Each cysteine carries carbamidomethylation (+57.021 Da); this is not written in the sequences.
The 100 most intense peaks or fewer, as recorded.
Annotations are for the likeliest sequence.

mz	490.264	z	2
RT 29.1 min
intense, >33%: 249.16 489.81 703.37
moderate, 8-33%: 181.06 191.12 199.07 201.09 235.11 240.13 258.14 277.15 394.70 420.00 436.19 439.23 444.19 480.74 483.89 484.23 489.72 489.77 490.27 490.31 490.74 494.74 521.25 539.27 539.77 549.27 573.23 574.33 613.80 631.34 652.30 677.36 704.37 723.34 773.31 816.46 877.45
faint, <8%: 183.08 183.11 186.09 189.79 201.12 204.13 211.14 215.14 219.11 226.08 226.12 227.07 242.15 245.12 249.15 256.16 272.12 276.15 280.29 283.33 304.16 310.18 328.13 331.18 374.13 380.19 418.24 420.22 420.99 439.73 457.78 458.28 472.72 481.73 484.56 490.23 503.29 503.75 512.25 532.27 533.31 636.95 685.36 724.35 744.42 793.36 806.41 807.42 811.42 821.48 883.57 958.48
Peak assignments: 245.12 y2-NH3; 249.16 a2; 277.15 b2; 503.29 y4; 574.33 y5; 685.36 y6-H2O; 703.37 y6; 704.37 y6 isotope; 816.46 y7
ID: YIEALQSR
ID confidence: 95%
Calculated monoisotopic mass: 978.5134 Da; Explained intensity: 22%; Bonds covered: 4 of 7; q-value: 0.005; From protein: glycogenin glucosyltransferase (CTHT_0028360, G0S7J4); Taxon: Chaetomium thermophilum; Neutral mass: 978.513 Da; Residues whose order the peaks leave open: L5-R8

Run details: In terms of species, the sample is from Thermochaetoides thermophila. Experimental condition: material: purified mitochondrial complex I. Enzymatic digestion was performed using trypsin. Instrument: Orbitrap Fusion Lumos; fragmentation: HCD.